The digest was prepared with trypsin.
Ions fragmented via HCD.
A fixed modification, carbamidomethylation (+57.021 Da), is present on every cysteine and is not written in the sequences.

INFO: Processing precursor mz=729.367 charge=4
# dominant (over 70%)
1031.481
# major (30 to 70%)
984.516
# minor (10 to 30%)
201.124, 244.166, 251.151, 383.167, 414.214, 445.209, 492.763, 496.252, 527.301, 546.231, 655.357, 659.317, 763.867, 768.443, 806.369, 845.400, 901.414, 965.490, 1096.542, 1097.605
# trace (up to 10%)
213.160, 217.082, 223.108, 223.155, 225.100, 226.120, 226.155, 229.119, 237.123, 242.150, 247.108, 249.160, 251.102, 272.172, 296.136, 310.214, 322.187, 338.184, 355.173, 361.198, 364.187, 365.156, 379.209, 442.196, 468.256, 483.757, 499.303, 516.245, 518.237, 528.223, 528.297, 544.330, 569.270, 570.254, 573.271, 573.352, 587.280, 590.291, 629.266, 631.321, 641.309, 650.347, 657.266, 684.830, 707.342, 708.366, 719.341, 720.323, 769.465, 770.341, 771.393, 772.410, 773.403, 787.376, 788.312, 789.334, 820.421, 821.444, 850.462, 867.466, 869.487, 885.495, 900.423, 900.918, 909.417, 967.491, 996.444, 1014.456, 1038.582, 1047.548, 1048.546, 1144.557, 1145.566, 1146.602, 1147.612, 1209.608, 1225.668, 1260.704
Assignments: {"y2 +PK": 244.166, "y4 +QW(+31.99)": 590.291, "y5 +E": 719.341, "y6 +S": 806.369, "y8 +PQ": 1031.481, "y8^2+": 516.245, "y9 +I": 1144.557, "y10^2+ +H": 641.309, "y11^2+ +S": 684.830, "y13^2+ +SA": 763.867, "y14^2+ +Y": 845.400, "y15^2+ +Q": 909.417, "b3 +YIH": 414.214, "b4 +L": 527.301, "b5 +Q": 655.357, "b6 +L": 768.443, "b7 +T": 869.487, "b8 +D": 984.516, "b8^2+": 492.763, "b9 +I": 1097.605, "b10 +Q": 1225.668, "y2-18": 226.155, "y3-17": 445.209, "y3-17^2+": 223.108, "y4-17": 573.271, "y6-17": 789.334, "y8-17": 1014.456, "y15-18^2+": 900.423, "y15-17^2+": 900.918, "b8-17": 967.491, "b8-18^2+": 483.757, "a2": 249.160, "a4": 499.303, "int. DI-28": 201.124, "int. TD": 217.082, "int. IH-28": 223.155, "int. SH": 225.100, "int. PQ": 226.120, "int. DI": 229.119, "int. LQ": 242.150, "int. YS": 251.102, "int. IH": 251.151, "int. ASH": 296.136, "int. SHI": 338.184, "int. HLQ": 379.209, "int. SASH": 383.167, "int. PQSE": 442.196, "int. PQSEQ": 570.254, "y15-17^2+ isotope": 901.414, "y9 isotope": 1145.566}
ID: YIHLQLTDIQYSASHIPQSEQW(+31.99)PK [90%]
Mods: dioxidation on W22; Molecular formula: C132H196N34O41; Calculated monoisotopic mass: 2913.4297 Da; Measured neutral mass: 2913.439 Da